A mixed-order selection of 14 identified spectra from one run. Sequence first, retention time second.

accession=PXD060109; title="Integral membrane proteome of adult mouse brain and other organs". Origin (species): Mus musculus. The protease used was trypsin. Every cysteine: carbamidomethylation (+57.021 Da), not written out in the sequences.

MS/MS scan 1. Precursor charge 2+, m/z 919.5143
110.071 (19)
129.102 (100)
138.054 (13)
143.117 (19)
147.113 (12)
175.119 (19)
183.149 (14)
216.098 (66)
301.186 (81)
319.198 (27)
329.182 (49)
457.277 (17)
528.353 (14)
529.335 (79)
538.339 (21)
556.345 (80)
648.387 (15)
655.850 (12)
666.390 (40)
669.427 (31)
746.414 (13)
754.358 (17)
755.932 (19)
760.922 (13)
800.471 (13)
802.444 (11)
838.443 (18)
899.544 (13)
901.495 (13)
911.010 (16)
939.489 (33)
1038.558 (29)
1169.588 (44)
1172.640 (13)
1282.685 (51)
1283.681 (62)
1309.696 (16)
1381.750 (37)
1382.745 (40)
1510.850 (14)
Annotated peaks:
imm. H 110.071
y1-H2O+ 129.102
y1+ 147.113
b3+ 216.098
y3-H2O+ 301.186
y3+ 319.198
b4+ 329.182
b5+ 457.277
a6+ 528.353
y5+ 529.335
b6-H2O+ 538.339
b6+ 556.345
y6-H2O+ 648.387
y6+ 666.390
b7+ 669.427
y14-H2O++ 746.414
b8+ 800.471
y8+ 838.443
b9+ 899.544
y9+ 939.489
y10+ 1038.558
y11+ 1169.588
b12+ 1172.640
y12+ 1282.685
y12+ isotope 1283.681
b13+ 1309.696
y13+ 1381.750
y13+ isotope 1382.745
Possible peptides:
1) SAGIKVIMVTGDHPITAK	99%
Elution time: 76.5 minutes

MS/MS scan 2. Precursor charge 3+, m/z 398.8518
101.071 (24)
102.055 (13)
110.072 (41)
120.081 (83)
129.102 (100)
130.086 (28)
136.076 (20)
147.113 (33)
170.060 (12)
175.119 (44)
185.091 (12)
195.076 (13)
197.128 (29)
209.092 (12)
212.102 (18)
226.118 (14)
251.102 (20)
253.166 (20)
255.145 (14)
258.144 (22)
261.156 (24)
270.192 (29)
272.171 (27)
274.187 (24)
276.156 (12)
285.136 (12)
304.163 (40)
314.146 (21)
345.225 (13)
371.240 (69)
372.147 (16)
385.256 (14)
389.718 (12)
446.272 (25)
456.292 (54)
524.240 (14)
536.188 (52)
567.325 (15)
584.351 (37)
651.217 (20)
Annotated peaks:
imm. E 102.055
imm. H 110.072
imm. F 120.081
y1-H2O+ 129.102
y1-NH3+ 130.086
y1+ 147.113
y2-H2O+ 258.144
y2+ 276.156
b2+ 285.136
y8++ 524.240
Possible peptides:
1) FHKFDEDEK	99%
Elution time: 31.6 minutes

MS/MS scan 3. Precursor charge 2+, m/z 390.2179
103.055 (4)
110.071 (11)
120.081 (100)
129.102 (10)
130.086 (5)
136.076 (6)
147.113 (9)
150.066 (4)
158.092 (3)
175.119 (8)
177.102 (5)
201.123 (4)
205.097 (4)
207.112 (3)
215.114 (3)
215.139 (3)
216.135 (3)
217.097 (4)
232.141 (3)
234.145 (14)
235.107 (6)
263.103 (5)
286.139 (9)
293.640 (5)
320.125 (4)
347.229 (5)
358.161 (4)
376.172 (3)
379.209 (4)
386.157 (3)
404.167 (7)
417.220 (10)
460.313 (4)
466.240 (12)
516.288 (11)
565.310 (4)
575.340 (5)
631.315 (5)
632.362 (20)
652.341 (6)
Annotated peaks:
imm. F 120.081
y1-H2O+ 129.102
y1-NH3+ 130.086
y1+ 147.113
a2+ 177.102
int(IS) 201.123
b2+ 205.097
y2-H2O+ 216.135
y2+ 234.145
int(GDL) 286.139
b3+ 320.125
y3+ 347.229
y4+ 460.313
y5+ 575.340
y6+ 632.362
Possible peptides:
1) FGDLISK	99%
Elution time: 63.6 minutes

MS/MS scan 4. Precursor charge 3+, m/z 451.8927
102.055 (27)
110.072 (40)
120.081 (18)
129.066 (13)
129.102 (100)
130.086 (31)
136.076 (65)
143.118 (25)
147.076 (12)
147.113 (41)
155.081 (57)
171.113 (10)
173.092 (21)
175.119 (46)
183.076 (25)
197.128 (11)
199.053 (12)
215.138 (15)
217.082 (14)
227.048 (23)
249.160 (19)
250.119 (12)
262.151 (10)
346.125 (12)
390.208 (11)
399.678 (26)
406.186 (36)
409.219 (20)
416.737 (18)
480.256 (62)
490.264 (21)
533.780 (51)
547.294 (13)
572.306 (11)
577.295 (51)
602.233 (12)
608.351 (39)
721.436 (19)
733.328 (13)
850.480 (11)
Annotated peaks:
a1+ 102.055
imm. Y 136.076
a2+ 173.092
y1+ 175.119
b2-H2O+ 183.076
int(SE) 217.082
int(SEE) 346.125
y3+ 409.219
y7-H2O++ 416.737
y4+ 480.256
y8++ 490.264
y9++ 533.780
y10++ 577.295
y5+ 608.351
y6+ 721.436
y7+ 850.480
Possible peptides:
1) EASSEELKAAYR	99%
Elution time: 45.8 minutes

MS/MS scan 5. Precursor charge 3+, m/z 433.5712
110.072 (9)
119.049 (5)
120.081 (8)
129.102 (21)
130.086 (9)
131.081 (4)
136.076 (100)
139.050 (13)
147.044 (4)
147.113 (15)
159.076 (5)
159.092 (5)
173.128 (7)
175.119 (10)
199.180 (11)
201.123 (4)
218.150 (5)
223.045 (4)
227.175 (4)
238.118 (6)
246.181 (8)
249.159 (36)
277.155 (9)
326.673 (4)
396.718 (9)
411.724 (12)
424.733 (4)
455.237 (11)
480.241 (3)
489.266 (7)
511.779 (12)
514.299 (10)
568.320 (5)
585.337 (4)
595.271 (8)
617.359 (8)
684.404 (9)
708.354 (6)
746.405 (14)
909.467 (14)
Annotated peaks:
y1-H2O+ 129.102
y1-NH3+ 130.086
imm. Y 136.076
y1+ 147.113
int(LL-CO) 199.180
int(LL) 227.175
y2+ 246.181
a2+ 249.159
b2+ 277.155
b6-H2O++ 396.718
y7++ 455.237
y4+ 489.266
y8++ 511.779
y9++ 568.320
y5+ 617.359
y6+ 746.405
y7+ 909.467
Possible peptides:
1) YLLYEKNEVK	99%
Elution time: 58.8 minutes

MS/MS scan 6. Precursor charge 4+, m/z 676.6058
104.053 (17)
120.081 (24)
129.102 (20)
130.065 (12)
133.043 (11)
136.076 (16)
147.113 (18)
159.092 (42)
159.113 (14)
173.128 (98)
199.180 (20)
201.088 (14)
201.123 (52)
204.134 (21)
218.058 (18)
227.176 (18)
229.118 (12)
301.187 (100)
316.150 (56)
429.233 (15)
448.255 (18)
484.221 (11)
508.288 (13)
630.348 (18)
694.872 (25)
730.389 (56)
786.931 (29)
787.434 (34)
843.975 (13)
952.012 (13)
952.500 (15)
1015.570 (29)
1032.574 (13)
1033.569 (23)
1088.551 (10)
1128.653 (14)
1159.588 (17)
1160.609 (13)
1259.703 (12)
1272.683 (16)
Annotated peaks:
imm. M 104.053
imm. F 120.081
y1-H2O+ 129.102
imm. C(cam) 133.043
y1+ 147.113
imm. W 159.092
a2+ 173.128
int(IL-CO) 199.180
int(AE) 201.088
b2+ 201.123
y2+ 204.134
int(GC) 218.058
int(IL) 227.176
int(ID) 229.118
y3+ 301.187
b3+ 316.150
b4+ 429.233
y4+ 448.255
y9++ 508.288
y11++ 630.348
y12++ 694.872
y13++ 730.389
y14++ 786.931
y14++ isotope 787.434
y9+ 1015.570
y10+ 1128.653
y11+ 1259.703
Possible peptides:
1) SIDIWSVGCILAEMLSNRPIFPGK	99%
Elution time: 149.4 minutes

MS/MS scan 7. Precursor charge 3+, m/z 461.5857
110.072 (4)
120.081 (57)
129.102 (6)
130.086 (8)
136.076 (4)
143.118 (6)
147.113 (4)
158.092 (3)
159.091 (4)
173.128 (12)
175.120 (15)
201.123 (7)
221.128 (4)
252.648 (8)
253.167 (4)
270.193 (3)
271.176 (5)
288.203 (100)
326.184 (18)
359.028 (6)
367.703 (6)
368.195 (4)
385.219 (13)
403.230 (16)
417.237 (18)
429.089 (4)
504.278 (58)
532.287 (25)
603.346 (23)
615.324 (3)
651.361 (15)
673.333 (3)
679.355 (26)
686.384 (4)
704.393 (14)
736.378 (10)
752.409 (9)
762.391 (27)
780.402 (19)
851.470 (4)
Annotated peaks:
imm. F 120.081
y1-NH3+ 158.092
int(TV-CO) 173.128
y1+ 175.120
int(TV) 201.123
b2-NH3+ 253.167
b2+ 270.193
y2-NH3+ 271.176
y2+ 288.203
b3-NH3+ 368.195
b3+ 385.219
y3+ 403.230
y4+ 504.278
b4+ 532.287
y5+ 603.346
a5+ 651.361
b5+ 679.355
y6-H2O+ 686.384
y6+ 704.393
a6+ 752.409
b6-H2O+ 762.391
b6+ 780.402
Possible peptides:
1) LRDFFTVTDLR	99%
Elution time: 105.1 minutes

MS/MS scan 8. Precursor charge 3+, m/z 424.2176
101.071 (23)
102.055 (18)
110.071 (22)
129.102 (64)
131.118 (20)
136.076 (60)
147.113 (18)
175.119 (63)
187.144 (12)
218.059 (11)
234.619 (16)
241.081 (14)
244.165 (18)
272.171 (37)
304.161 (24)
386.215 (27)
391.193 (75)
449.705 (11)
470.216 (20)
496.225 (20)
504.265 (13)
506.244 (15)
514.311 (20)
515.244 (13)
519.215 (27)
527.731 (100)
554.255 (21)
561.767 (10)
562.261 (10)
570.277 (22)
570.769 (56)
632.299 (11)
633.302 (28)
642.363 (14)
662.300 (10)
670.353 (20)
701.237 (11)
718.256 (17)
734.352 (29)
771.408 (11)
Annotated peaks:
imm. Q 101.071
imm. E 102.055
y1+ 175.119
y2+ 272.171
y3+ 386.215
y8-H2O++ 506.244
y4+ 514.311
y8++ 515.244
y9-H2O++ 570.277
y9-NH3++ 570.769
y5+ 642.363
y6+ 771.408
Possible peptides:
1) LQEEEQKNPR	99%
Elution time: 19.6 minutes

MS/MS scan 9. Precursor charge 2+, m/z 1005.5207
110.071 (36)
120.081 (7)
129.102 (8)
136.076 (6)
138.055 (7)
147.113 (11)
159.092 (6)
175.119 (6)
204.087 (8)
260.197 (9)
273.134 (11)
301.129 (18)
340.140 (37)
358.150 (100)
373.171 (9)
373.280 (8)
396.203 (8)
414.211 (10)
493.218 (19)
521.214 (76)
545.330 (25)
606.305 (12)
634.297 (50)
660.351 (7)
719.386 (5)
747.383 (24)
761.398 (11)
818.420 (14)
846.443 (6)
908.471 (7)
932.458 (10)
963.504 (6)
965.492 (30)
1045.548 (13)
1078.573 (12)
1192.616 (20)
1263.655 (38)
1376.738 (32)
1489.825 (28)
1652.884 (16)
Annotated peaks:
imm. H 110.071
imm. F 120.081
y1-H2O+ 129.102
imm. Y 136.076
y1+ 147.113
y2+ 260.197
int(YH-CO) 273.134
int(YH) 301.129
b3-H2O+ 340.140
b3+ 358.150
y3+ 373.280
int(HYI) 414.211
a4+ 493.218
b4+ 521.214
y5+ 545.330
a5+ 606.305
b5+ 634.297
y6+ 660.351
a6+ 719.386
b6+ 747.383
y7+ 761.398
b7+ 818.420
y8+ 908.471
b8+ 932.458
y9+ 965.492
b9+ 1045.548
y10+ 1078.573
y11+ 1192.616
y12+ 1263.655
y13+ 1376.738
y14+ 1489.825
y15+ 1652.884
Possible peptides:
1) GYHYIIANLGFTDGDLLK	99%
Elution time: 128.6 minutes

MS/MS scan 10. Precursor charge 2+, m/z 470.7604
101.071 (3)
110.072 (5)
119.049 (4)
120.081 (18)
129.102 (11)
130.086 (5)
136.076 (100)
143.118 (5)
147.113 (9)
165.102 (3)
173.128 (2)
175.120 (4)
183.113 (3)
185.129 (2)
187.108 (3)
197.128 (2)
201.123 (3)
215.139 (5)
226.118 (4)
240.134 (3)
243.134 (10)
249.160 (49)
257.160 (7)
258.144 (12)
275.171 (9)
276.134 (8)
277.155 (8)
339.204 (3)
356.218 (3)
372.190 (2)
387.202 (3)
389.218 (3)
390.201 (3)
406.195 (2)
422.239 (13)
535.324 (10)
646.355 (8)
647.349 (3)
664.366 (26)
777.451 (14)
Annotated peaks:
imm. Q 101.071
imm. F 120.081
y1-H2O+ 129.102
y1-NH3+ 130.086
imm. Y 136.076
y1+ 147.113
int(LE-CO) 215.139
int(LE) 243.134
a2+ 249.160
y2-H2O+ 257.160
y2-NH3+ 258.144
y2+ 275.171
int(FQ) 276.134
b2+ 277.155
int(LEL) 356.218
int(ELF-H2O) 372.190
int(LFQ) 389.218
int(ELF) 390.201
b3+ 406.195
y3+ 422.239
y4+ 535.324
y5-H2O+ 646.355
y5+ 664.366
y6+ 777.451
Possible peptides:
1) YLELFQK	99%
Elution time: 91.8 minutes

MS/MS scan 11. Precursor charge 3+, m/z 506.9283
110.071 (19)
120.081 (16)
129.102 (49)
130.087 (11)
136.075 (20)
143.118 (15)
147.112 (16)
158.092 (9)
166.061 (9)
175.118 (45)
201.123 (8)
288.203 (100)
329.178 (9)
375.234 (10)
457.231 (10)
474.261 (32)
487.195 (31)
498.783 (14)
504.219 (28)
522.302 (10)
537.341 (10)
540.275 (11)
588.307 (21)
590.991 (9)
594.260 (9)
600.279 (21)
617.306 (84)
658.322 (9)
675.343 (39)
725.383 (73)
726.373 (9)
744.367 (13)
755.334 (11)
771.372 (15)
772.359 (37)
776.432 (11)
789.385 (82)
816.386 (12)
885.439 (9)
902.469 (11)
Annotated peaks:
y1-NH3+ 158.092
y1+ 175.118
y2+ 288.203
b8-H2O++ 457.231
y4+ 474.261
b4-NH3+ 487.195
b4+ 504.219
y5+ 588.307
b5-NH3+ 600.279
b5+ 617.306
y6-NH3+ 658.322
y6+ 675.343
y7-H2O+ 771.372
y7-NH3+ 772.359
y7+ 789.385
y8-NH3+ 885.439
y8+ 902.469
Possible peptides:
1) KCTNILNSNGELR	99%
Elution time: 56.9 minutes

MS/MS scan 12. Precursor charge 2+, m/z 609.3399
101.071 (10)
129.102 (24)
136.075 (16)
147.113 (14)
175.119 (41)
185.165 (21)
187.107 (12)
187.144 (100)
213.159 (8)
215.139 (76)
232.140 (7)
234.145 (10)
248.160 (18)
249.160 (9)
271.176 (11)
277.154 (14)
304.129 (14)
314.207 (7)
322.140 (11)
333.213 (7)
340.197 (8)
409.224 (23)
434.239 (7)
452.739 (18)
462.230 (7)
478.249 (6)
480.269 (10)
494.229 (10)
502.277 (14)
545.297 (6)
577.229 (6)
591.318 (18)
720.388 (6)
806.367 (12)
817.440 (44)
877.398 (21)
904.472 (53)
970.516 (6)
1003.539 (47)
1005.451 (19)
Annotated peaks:
y1-H2O+ 129.102
y1+ 147.113
int(LV-CO) 185.165
int(VS) 187.107
a2+ 187.144
int(LV) 213.159
b2+ 215.139
y2+ 248.160
b3+ 314.207
int(PNK) 340.197
y7++ 409.224
y8++ 452.739
y4+ 478.249
y9++ 502.277
y6+ 720.388
y7+ 817.440
y8+ 904.472
b9+ 970.516
y9+ 1003.539
Possible peptides:
1) TLVSPNKTETK	99%
Elution time: 27.5 minutes

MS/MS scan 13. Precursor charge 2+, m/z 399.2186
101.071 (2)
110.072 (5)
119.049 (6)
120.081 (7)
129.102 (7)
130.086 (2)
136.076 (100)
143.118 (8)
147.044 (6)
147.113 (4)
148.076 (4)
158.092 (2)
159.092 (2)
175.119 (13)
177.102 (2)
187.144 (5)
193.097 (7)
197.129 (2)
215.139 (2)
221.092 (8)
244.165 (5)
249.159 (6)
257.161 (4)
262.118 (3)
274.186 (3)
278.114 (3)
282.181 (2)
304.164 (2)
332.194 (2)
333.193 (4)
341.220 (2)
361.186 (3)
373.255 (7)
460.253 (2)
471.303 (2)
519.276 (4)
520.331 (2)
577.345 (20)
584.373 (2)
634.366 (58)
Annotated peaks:
imm. F 120.081
imm. Y 136.076
y1-NH3+ 158.092
y1+ 175.119
a2+ 193.097
b2+ 221.092
y2-NH3+ 257.161
int(GGF) 262.118
y2+ 274.186
b3+ 278.114
int(GFV) 304.164
int(GGFV) 361.186
y3+ 373.255
y5+ 577.345
y6+ 634.366
Possible peptides:
1) YGGFVVR	99%
Elution time: 61.9 minutes

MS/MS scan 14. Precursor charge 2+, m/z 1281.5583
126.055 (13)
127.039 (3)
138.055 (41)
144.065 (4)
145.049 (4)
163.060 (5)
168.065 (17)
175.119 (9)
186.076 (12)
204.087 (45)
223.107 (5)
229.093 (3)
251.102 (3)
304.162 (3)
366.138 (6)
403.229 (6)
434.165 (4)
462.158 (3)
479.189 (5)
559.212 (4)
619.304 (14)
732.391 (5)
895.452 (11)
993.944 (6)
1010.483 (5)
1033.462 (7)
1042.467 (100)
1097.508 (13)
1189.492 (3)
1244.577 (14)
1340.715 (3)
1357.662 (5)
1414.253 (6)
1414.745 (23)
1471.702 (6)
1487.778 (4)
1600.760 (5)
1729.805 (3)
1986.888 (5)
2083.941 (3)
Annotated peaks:
y1+ 175.119
a2+ 223.107
int(NN) 229.093
b2+ 251.102
y2+ 304.162
y3+ 403.229
b4-NH3+ 462.158
b4+ 479.189
b5-NH3+ 559.212
y5+ 619.304
y6+ 732.391
y7+ 895.452
y16++ 993.944
y8+ 1010.483
y17-H2O++ 1033.462
y17++ 1042.467
y9+ 1097.508
y10+ 1244.577
y11+ 1357.662
y12+ 1471.702
y13+ 1600.760
y14+ 1729.805
y16+ 1986.888
y17+ 2083.941
Possible peptides:
1) SYNNPPCEENLFSDYISEVER	99%
Elution time: 133.0 minutes